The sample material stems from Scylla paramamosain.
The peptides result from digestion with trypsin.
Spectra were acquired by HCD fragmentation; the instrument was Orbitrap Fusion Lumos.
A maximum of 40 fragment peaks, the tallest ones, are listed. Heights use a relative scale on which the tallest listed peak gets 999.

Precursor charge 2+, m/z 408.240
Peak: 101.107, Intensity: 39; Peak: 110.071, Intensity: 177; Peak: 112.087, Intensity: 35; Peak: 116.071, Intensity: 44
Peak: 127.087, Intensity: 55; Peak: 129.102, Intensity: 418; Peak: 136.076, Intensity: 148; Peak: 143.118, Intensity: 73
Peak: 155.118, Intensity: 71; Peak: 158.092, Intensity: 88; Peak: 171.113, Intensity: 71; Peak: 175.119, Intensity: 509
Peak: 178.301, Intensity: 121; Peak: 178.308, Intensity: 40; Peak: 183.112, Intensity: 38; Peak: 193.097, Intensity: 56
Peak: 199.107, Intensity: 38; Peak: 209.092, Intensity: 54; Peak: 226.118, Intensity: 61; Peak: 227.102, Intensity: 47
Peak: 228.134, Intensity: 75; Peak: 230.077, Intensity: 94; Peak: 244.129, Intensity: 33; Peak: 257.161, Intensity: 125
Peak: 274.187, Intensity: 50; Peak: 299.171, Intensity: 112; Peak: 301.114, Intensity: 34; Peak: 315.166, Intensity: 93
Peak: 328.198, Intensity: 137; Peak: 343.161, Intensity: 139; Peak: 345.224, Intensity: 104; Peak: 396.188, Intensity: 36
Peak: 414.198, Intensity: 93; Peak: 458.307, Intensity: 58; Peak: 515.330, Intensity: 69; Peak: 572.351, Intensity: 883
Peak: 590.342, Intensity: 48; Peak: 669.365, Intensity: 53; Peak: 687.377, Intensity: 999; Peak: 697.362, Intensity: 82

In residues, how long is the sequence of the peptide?
It contains 8 residues.

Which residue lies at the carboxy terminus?
R, arginine.

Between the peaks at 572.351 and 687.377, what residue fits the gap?
The interval measures 115.026 and matches aspartate (D), residue mass 115.027.

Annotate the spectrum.
y1 +R = 175.119, y2 +V = 274.187, y3 +A = 345.224, y4 +I = 458.307, y5 +G = 515.330, y6 +G = 572.351, y7 +D = 687.377, b2 +KD = 244.129, y1-NH3 = 158.092, y2-NH3 = 257.161, y3-NH3 = 328.198, y7-H2O = 669.365, b2-H2O = 226.118, b2-NH3 = 227.102, a1 = 101.107, int. GI-CO = 143.118, int. GI = 171.113, int. GGI = 228.134, int. DGG = 230.077, int. GGIA = 299.171, int. DGGI = 343.161, immonium R-NH3 = 112.087

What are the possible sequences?
KDGGIAVR (secure)